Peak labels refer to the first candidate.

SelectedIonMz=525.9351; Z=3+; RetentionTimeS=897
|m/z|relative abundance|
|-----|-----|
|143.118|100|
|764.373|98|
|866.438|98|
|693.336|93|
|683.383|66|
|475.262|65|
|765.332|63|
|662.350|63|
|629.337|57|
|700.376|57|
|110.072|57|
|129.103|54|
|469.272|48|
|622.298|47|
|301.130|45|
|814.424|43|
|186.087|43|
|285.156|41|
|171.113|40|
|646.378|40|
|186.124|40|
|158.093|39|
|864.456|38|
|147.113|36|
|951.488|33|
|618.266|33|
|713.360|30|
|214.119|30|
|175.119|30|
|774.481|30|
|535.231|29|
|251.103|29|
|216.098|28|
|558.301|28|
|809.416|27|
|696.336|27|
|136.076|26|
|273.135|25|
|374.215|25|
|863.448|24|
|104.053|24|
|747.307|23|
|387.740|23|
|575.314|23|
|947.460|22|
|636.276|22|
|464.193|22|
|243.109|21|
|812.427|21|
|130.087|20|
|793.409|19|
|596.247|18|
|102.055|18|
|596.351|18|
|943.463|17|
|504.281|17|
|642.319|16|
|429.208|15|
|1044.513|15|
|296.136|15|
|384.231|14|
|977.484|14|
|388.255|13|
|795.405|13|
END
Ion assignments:
imm. M 104.053
a2 143.118
y1-NH3 158.093
b2 171.113
y1 175.119
b3 285.156
y3 374.215
internal-NVNT 429.208
y4 475.262
y5-CH4SO 558.301
y5 622.298
y6-CH4SO 629.337
y6 693.336
b7-NH3 696.336
y7-CH4SO 700.376
b7 713.360
y7 764.373
b8-NH3 795.405
b8 812.427
y8 863.448
b9-NH3 866.438
y9 977.484
Candidate: AVNVNTNVAAM(+15.99)TAQR, 99%
Modified residues: oxidation on M11 | Elemental formula: C63H110N22O23S | Monoisotopic mass: 1574.7835 Da | Taxon: Vibrio cholerae
Probable second peptide in the scan: HYYATEMSAHIQK (3+, m/z 526.92): y1 147.113, b2 301.130, y3 388.255, b3 464.193, b4 535.231, y5 596.351, b5 636.276, y6 683.383, y7 814.424, y8 943.463, y9 1044.513

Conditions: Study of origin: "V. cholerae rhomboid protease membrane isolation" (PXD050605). The material is from Vibrio cholerae O1 biovar El Tor str. N16961. Recorded for this sample: strain: N16961; material: membrane fraction; fraction: gel band 10. The proteins were cleaved with trypsin. Spectra from Orbitrap Fusion Lumos.